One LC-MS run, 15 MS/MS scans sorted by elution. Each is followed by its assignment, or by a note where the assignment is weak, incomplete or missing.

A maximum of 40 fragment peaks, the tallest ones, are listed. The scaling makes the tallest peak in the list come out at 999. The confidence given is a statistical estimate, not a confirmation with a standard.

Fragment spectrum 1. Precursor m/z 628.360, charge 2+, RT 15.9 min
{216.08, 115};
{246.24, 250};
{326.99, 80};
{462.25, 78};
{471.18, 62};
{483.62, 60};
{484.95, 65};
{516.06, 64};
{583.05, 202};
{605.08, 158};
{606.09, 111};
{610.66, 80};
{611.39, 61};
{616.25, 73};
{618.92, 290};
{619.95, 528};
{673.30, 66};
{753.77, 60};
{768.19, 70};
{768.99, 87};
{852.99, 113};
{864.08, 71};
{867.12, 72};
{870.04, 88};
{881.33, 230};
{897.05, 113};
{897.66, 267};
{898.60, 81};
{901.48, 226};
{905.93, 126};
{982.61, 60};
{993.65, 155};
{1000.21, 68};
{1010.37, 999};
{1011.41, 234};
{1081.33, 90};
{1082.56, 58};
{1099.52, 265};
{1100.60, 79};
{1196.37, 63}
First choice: RVVVEQGIEAR (very strong, 99%)
Cleavages seen: 8 of 10
Observed mass: 1254.705 Da
Residues whose order the peaks leave open: V4-E5, Q6-G7
Fragment assignments: 1010.37: b9; 1099.52: y10; 246.24: y2; 1011.41: b9 13C; 881.33: b8; 901.48: y8; 583.05: b5; 1081.33: b10; 326.99: a3; 1100.60: y10 13C; 768.19: b7; 1000.21: y9; 673.30: y6; 471.18: y4-NH3

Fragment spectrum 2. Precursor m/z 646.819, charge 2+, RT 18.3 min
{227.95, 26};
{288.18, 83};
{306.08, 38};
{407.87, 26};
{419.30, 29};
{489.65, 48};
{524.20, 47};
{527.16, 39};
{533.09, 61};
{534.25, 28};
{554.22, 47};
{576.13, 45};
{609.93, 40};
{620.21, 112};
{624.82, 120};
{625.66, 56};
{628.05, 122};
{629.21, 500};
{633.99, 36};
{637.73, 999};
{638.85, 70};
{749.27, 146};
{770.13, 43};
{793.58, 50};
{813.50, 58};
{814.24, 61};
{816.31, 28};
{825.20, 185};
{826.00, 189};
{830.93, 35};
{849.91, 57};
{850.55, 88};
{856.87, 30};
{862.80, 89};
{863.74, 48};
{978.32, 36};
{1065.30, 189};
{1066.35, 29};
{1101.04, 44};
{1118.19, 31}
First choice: QVSQTTNDLMR (very strong, 99%)
Cleavages seen: 6 of 10
Observed mass: 1291.623 Da
Residues whose order the peaks leave open: Q1-V2, T6-D8, M10-R11
Fragment assignments: 637.73: precursor-H2O++; 1065.30: y9; 749.27: y6; 628.05: b6-NH3; 850.55: y7; 288.18: y2-H2O; 533.09: y9++; 489.65: y8++; 527.16: b5-NH3; 306.08: y2; 978.32: y8; 1066.35: y9 13C; 419.30: y3; 227.95: b2

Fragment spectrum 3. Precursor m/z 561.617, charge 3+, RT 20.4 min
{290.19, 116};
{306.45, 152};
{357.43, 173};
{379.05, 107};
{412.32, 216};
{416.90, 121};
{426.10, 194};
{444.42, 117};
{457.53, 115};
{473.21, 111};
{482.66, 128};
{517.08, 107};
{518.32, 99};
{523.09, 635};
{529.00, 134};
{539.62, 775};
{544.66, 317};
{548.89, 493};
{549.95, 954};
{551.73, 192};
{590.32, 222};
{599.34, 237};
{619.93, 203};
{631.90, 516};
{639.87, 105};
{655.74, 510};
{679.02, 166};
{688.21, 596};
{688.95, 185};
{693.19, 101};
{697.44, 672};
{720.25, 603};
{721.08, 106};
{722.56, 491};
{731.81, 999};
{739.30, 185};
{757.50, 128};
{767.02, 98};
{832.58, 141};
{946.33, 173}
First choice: DKELHDIIEGKDDR (very strong, 99%)
Cleavages seen: 8 of 13
Observed mass: 1681.829 Da
Residues whose order the peaks leave open: D1-E3, H5-D6, G10-K11, D13-R14
Fragment assignments: 697.44: b12++; 720.25: y12++ or b6-H2O; 655.74: y11++; 599.34: y10++; 590.32: y5; 426.10: b7++; 832.58: y7; 482.66: b8++; 416.90: y7++; 290.19: y2; 473.21: y8++; 639.87: b11++

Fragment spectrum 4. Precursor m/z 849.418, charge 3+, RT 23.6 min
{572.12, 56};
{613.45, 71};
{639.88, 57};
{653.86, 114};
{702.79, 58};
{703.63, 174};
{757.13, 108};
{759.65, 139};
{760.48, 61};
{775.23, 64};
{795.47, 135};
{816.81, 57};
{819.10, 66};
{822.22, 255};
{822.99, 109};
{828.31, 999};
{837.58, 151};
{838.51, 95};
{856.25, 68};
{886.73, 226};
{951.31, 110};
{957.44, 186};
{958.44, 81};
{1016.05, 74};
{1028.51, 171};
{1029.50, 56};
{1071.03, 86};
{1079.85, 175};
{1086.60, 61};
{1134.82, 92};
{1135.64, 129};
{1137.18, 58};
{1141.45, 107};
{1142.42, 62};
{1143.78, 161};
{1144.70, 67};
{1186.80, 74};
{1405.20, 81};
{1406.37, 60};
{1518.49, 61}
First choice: M[Oxidation]LQQEEPRDYVLATNETHTVR (very strong, 99%)
Cleavages seen: 13 of 20
Observed mass: 2545.232 Da
Residues whose order the peaks leave open: M1-L2, Q4-E5, P7-D9, L12-A13, N15-E16, T17-H18
Fragment assignments: 886.73: y15++; 957.44: y8; 1079.85: y18++; 703.63: b11++; 1028.51: y9 or b8; 1143.78: y19++; 759.65: y13++ or b12++; 795.47: b13++; 653.86: b10++; 951.31: y16++; 1141.45: y10; 1134.82: y19-H2O++; 958.44: y8 13C; 1186.80: b20++; 613.45: y5; 856.25: y7; 775.23: b6; 1142.42: y10 13C; 1086.60: b18++; 1137.18: b19++; 572.12: b9++

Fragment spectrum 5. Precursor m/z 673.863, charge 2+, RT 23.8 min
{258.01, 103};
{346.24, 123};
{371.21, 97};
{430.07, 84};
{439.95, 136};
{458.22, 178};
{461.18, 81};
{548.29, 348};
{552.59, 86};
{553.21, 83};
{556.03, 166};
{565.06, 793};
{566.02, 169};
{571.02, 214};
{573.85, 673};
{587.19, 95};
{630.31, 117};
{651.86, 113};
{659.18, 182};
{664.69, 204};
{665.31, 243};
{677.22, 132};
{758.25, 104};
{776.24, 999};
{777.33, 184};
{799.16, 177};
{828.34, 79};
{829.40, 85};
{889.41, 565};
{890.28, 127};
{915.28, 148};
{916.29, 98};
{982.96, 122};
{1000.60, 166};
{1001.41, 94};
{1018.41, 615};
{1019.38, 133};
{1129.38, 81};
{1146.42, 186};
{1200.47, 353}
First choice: SLQELVESDKAK (very strong, 99%)
Cleavages seen: 11 of 11
Observed mass: 1345.711 Da
Residues whose order the peaks leave open: none
Fragment assignments: 776.24: y7; 565.06: b10++ or y10-H2O++; 573.85: y10++; 1018.41: y9; 889.41: y8; 1200.47: b11; 548.29: y5; 571.02: b5; 664.69: precursor-H2O++; 1146.42: y10; 777.33: y7 13C; 659.18: y6-H2O; 458.22: b4; 799.16: b7; 439.95: b4-H2O; 1019.38: y9 13C; 677.22: y6; 890.28: y8 13C; 346.24: y3; 630.31: y11++; 758.25: y7-H2O; 430.07: a4; 553.21: b5-H2O; 1129.38: b10; 461.18: y4

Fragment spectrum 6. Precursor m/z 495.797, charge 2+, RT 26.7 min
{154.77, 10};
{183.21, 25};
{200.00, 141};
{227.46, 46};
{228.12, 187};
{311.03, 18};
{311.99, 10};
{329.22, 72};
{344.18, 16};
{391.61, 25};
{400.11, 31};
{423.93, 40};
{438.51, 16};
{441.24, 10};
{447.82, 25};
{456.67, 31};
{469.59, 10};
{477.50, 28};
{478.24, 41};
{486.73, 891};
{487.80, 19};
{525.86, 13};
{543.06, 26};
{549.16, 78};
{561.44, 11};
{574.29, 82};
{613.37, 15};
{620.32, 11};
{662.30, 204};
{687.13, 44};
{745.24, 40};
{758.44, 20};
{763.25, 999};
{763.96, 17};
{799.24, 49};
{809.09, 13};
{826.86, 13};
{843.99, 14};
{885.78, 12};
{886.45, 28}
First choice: NLTLTSTLK (very strong, 99%)
Cleavages seen: 4 of 8
Observed mass: 989.579 Da
Residues whose order the peaks leave open: N1-L2, S6-K9
Fragment assignments: 763.25: y7; 486.73: precursor-H2O++; 662.30: y6; 228.12: b2; 200.00: a2; 549.16: y5; 329.22: b3; 423.93: b4-H2O; 745.24: y7-H2O; 543.06: b5

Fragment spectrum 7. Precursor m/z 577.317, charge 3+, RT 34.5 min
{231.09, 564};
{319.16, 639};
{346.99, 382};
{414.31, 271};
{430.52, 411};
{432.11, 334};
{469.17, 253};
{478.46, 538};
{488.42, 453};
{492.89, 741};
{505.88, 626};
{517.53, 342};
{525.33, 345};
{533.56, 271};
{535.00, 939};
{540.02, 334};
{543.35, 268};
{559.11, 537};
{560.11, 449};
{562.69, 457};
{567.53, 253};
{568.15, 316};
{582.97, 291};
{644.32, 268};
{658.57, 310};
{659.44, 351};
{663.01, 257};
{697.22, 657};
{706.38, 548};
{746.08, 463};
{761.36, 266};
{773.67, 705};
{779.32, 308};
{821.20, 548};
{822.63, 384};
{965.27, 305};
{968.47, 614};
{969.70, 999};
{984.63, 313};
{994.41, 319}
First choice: LASRPGLTGMWQISGR (strong, 90%)
Cleavages seen: 5 of 15
Observed mass: 1728.929 Da
Residues whose order the peaks leave open: L1-A2, S3-P5, G6-M10, W11-Q12, S14-R16
Fragment assignments: 492.89: b10++; 773.67: y14++; 319.16: y3; 706.38: b13++; 746.08: y6; 525.33: b5; 432.11: y4; 414.31: y4-H2O; 533.56: y15-H2O+++; 543.35: y5-NH3

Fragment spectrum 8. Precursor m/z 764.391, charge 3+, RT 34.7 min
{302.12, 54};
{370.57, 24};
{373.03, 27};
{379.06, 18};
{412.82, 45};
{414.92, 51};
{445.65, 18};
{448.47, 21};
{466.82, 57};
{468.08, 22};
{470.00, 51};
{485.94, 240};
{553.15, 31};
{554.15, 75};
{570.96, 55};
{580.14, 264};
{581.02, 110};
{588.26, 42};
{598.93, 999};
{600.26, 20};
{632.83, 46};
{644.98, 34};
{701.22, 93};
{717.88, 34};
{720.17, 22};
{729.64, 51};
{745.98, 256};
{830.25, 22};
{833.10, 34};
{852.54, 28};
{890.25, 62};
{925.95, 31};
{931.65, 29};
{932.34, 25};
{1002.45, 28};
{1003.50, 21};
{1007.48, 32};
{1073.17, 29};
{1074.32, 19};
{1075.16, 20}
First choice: MRDFKPDTIIAIGGGSPMDAAK (strong, 90%)
Cleavages seen: 3 of 21
Observed mass: 2290.151 Da
Residues whose order the peaks leave open: M1-A11, I12-S16, P17-A21
Fragment assignments: 644.98: b11++; 1073.17: b21++; 830.25: b16++

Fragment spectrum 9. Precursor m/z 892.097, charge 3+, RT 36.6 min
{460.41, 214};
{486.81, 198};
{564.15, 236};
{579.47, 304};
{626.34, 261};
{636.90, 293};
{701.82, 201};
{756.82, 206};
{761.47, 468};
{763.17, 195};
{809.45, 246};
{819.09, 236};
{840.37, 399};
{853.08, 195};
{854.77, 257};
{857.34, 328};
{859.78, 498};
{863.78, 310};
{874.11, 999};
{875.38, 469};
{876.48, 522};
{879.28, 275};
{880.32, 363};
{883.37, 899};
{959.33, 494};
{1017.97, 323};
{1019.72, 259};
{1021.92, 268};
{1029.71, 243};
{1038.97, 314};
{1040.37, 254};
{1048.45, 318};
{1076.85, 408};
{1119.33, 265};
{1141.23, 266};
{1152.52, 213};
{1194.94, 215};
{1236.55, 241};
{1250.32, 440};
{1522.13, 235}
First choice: FGAKGPSM[Oxidation]DIVTAC[Carbamidomethyl]ASATNSIGEAFR (weak, 60%)
Observed mass: 2673.269 Da
Fragment assignments: 1250.32: b25++; 1076.85: b22++; 1048.45: b21++; 579.47: y5; 1119.33: b11; 819.09: y16-H2O++; 1152.52: y11

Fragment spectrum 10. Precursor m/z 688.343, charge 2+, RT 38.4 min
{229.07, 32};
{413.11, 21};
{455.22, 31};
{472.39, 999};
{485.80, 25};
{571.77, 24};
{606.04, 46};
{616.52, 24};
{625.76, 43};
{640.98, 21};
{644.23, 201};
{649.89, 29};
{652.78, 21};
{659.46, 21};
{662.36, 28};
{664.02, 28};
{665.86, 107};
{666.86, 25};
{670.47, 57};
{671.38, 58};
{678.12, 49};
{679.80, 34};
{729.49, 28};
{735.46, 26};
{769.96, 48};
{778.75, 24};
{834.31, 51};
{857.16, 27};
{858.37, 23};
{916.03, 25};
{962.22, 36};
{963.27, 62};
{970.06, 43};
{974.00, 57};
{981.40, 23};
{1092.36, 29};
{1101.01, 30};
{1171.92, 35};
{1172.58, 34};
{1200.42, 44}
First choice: AVIEEVEAEMAGK (very strong, 99%)
Cleavages seen: 6 of 12
Observed mass: 1374.671 Da
Residues whose order the peaks leave open: V2-I3, V6-E7, A8-A11, G12-K13
Fragment assignments: 644.23: y12-H2O++ or y12-NH3++; 963.27: y9; 834.31: y8; 606.04: y6; 1172.58: b11; 1092.36: y10; 652.78: y12++; 413.11: b4

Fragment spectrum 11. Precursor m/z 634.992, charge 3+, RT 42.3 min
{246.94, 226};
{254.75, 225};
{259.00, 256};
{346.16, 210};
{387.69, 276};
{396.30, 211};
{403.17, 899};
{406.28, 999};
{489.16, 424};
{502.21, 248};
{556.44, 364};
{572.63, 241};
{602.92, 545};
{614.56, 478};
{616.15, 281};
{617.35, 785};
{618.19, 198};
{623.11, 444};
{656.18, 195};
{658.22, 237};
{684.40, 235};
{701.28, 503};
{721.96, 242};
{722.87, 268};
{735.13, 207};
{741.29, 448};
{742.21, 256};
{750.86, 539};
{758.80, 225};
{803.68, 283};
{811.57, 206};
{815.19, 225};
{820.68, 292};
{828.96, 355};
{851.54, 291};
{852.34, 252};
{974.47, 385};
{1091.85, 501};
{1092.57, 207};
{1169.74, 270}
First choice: [Acetyl]-SEEANSVSFVPVIVGGNR (strong, 90%)
Cleavages seen: 8 of 17
Observed mass: 1901.954 Da
Residues whose order the peaks leave open: S1-E2, N5-V7, S8-V10, P11-I13, G16-R18
Fragment assignments: 406.28: y8++; 403.17: y4; 750.86: b14++; 701.28: b13++; 741.29: b7-H2O; 722.87: y14++; 742.21: b7-H2O 13C; 259.00: b2; 502.21: y5; 572.63: y11++; 758.80: y15++; 346.16: y3; 1092.57: b10; 811.57: y8

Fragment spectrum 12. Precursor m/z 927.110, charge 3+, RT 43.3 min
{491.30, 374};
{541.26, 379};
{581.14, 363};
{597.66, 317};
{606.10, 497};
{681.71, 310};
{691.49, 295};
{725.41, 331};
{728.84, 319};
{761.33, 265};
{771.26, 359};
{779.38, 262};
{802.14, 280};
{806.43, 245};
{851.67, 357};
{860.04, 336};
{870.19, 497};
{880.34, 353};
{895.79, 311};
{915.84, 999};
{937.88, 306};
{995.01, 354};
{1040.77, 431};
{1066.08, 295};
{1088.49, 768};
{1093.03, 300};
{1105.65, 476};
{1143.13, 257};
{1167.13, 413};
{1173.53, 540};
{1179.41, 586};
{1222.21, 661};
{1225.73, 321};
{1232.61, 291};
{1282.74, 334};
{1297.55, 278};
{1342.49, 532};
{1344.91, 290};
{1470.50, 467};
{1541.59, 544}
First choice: AAAM[Oxidation]YASGIDVIYQAAGDSGNGVFSEAK (strong, 90%)
Cleavages seen: 7 of 27
Observed mass: 2778.308 Da
Residues whose order the peaks leave open: A1-A6, S7-I12, A16-V23, S25-K28
Fragment assignments: 1179.41: b12; 1541.59: b15; 1173.53: b24++; 1342.49: b13; 1470.50: b14; 581.14: y5; 771.26: b15++; 1093.03: y22++

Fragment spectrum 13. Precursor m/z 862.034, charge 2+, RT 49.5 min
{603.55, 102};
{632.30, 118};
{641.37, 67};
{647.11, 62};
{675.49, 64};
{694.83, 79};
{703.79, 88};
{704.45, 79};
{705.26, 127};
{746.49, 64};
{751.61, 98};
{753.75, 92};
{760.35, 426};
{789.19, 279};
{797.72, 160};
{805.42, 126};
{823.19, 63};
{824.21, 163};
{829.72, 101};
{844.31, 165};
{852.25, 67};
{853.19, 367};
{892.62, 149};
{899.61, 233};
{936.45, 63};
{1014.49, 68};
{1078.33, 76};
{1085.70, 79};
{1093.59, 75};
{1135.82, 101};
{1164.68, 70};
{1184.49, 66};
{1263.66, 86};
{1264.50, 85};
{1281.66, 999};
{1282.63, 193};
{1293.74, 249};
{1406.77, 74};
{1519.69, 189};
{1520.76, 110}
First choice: LSLKPVADRLAELLGK (very strong, 99%)
Cleavages seen: 13 of 15
Observed mass: 1722.053 Da
Residues whose order the peaks leave open: S2-L3, R9-L10
Fragment assignments: 1281.66: y12; 760.35: b14++; 853.19: precursor-H2O++; 789.19: b15++; 1293.74: b12; 899.61: y8; 1282.63: y12 13C; 1519.69: b14; 824.21: b8; 705.26: y13++; 805.42: y15++; 632.30: y12-H2O++; 1520.76: b14 13C; 703.79: b13++; 1263.66: y12-H2O; 1264.50: y12-H2O 13C; 1085.70: y10; 1093.59: b10; 1406.77: b13; 1164.68: b11; 1014.49: y9; 641.37: y12++; 1184.49: y11

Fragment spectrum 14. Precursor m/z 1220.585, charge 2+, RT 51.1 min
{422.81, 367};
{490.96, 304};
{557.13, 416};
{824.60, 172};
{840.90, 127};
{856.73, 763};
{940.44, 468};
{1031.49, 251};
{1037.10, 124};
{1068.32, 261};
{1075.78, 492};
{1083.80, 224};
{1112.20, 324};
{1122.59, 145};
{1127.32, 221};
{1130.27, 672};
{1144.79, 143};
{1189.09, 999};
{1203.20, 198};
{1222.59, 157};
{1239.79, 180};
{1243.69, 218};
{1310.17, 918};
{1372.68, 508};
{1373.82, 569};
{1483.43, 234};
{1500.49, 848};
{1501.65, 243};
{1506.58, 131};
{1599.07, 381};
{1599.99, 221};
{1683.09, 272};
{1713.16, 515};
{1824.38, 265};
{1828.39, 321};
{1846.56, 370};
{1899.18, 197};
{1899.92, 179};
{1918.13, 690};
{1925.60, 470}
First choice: DASPEEVLVQEINTGTYAFDNK (strong, 90%)
Cleavages seen: 8 of 21
Observed mass: 2439.155 Da
Residues whose order the peaks leave open: D1-A2, P4-V7, L8-V9, N13-Y17, A18-K22
Fragment assignments: 1500.49: y13; 856.73: y15++; 1130.27: y10; 1372.68: y12; 940.44: b9; 1846.56: b17; 1068.32: b10; 1501.65: y13 13C; 1483.43: y13-NH3; 1083.80: y19++; 1127.32: y20++; 1243.69: y11

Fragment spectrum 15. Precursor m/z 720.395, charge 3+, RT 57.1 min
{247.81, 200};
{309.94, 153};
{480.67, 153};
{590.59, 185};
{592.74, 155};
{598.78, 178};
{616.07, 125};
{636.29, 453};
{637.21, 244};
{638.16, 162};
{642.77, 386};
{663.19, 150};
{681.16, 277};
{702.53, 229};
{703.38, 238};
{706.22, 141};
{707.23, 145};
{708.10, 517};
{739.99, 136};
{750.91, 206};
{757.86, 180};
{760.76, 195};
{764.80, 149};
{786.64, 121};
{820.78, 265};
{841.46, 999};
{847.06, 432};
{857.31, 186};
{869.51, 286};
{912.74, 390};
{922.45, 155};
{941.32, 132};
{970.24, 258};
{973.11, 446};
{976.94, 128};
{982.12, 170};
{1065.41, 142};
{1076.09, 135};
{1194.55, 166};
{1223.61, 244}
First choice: LTPANLAGMITLIEDGTISTK (strong, 90%)
Cleavages seen: 6 of 20
Observed mass: 2158.163 Da
Residues whose order the peaks leave open: L1-T2, P3-A7, G8-I10, T11-L12, I13-I18, T20-K21
Fragment assignments: 973.11: y19++; 847.06: b17-H2O++; 912.74: b18++; 681.16: b7; 247.81: y2; 598.78: b12++; 982.12: b10; 663.19: b7-H2O; 1065.41: b11-H2O; 739.99: y14++

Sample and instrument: The analysed material came from Trichococcus patagoniensis. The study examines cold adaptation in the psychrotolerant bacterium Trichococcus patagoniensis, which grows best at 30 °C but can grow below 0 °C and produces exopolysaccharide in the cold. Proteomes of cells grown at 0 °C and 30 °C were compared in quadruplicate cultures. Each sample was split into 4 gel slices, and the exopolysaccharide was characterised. Conditions of this sample: strain: DSM 18806T; material: cells; treatment: growth at 30 °C; extract: French press lysate, in-gel tryptic digest; fraction: gel slice b. Protease for the digest: trypsin. Setup: LTQ Orbitrap, CID. Low-resolution MS/MS; allow 0.5 m/z on fragment masses.